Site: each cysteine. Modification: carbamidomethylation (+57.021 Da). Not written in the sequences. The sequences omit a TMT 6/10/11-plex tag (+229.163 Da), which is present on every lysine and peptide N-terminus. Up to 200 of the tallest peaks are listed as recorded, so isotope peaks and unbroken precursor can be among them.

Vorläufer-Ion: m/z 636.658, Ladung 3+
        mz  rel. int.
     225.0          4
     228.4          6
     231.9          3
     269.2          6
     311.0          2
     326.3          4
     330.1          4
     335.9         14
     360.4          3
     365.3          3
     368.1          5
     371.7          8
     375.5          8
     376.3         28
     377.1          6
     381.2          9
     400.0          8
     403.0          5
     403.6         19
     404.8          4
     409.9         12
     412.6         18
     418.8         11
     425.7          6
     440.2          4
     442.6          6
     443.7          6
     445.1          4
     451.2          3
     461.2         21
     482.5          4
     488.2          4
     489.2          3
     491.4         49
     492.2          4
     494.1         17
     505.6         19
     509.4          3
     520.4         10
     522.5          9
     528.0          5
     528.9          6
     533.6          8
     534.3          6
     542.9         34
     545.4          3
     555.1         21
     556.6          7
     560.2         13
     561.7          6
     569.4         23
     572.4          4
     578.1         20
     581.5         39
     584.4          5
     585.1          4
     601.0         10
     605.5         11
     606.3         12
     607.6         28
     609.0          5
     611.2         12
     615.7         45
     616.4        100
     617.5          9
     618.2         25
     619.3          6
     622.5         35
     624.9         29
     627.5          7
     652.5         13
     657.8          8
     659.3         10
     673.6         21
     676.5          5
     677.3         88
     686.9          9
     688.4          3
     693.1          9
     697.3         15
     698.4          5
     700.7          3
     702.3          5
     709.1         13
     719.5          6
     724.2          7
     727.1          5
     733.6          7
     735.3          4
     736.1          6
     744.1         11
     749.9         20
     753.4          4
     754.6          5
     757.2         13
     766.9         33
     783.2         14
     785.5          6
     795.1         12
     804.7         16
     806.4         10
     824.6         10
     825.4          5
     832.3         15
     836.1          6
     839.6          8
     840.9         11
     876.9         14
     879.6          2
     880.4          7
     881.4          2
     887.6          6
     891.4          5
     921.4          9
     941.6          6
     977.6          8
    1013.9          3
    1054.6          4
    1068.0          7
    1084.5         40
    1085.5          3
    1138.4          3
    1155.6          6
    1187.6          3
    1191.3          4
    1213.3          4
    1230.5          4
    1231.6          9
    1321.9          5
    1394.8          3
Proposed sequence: IVSYNDYM(+15.99)WDK (confident, 99%)
Share of listed intensity explained: 35%
Backbone bonds with an ion: 8 of 10
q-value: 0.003
Protein match: Cilia- and flagella-associated protein 418 (Cfap418, Q3UJP5)
Location: 141-151
Species: Mus musculus
Ions assigned: y(1) at 376.3, y(1) isotope at 377.1, b(5)(2+) at 403.6, b(6)(2+) at 461.2, y(2) at 491.4, y(2) isotope at 492.2, b(7)(2+) at 542.9, b(8)-H2O(2+) at 607.6, y(7)(2+) at 609.0, b(8)(2+) at 616.4, y(3)-H2O at 659.3, y(3) at 677.3, b(10)(2+) at 766.9, y(10)(2+) at 783.2, b(5) at 806.4, y(4) at 824.6, y(4) isotope at 825.4, b(6) at 921.4, b(7) at 1084.5, b(7) isotope at 1085.5, b(8) at 1231.6

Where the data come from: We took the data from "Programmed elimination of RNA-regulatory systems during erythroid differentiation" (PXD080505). Species listed for the study: Homo sapiens and Mus musculus. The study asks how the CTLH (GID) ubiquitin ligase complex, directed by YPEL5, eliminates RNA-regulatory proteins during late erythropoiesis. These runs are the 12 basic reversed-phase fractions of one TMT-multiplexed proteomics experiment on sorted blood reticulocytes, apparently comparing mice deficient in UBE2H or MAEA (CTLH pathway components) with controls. The sample: material: sorted blood reticulocytes; method: TMT multiplexed, SPS-MS3 with FAIMS; fraction: BPRP fraction 11. Digest: trypsin. Fragmentation: CID. The fragment scans are low resolution (about ±0.5 m/z).